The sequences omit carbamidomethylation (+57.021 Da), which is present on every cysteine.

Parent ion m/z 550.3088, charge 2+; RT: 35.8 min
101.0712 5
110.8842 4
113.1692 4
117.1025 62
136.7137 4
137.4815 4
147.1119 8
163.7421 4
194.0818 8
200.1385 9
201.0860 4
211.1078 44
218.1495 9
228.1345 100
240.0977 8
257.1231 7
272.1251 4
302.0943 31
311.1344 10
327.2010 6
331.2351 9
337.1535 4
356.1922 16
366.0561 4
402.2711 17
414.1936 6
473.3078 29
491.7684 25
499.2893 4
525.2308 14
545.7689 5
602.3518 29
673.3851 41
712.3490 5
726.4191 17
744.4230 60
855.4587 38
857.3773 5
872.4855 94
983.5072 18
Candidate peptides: {"VQQAAEAALAK": "99%"}
Mods: none | Chemical formula: C47H82N14O16 | Theoretical neutral mass: 1098.6033 Da | Precursor error: -0.3 ppm | From protein: Ribonuclease J (rnj, A0A3S6QPX3) | Precursor neutral mass: 1098.603 Da | Residues whose order the peaks leave open: V1-Q2
Assignments: Imm-Q at 101.0712, y1 at 147.1119, a2 at 200.1385, internal AE at 201.0860, b2-NH3 at 211.1078, y2 at 218.1495, b2 at 228.1345, internal QQ at 257.1231, internal AAE at 272.1251, internal AALA at 327.2010, y3 at 331.2351, b3 at 356.1922, y4 at 402.2711, y5 at 473.3078, y10-H2O++ at 491.7684, y6 at 602.3518, y7 at 673.3851, y8-H2O at 726.4191, y8 at 744.4230, y9-NH3 at 855.4587, y9 at 872.4855, y10-NH3 at 983.5072

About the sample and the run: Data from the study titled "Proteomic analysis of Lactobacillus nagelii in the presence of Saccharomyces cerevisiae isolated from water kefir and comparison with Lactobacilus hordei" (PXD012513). Label-free proteomics of water kefir lactic acid bacteria (Lactobacillus nagelii and Lactobacillus hordei) grown alone or in co-culture with Saccharomyces cerevisiae, to predict metabolic exchange between bacteria and yeast. Cultures were grown in water kefir medium for 10 h in triplicate; this dataset holds a single-culture L. hordei run. Experimental condition: organism: Liquorilactobacillus hordei; strain: TMW 1.1822; material: whole culture cells; treatment: none (single culture); time: 10 hour; medium: water kefir medium. Protein cleavage by trypsin. The peptide ions were fragmented by HCD; the mass spectrometer was Q Exactive HF.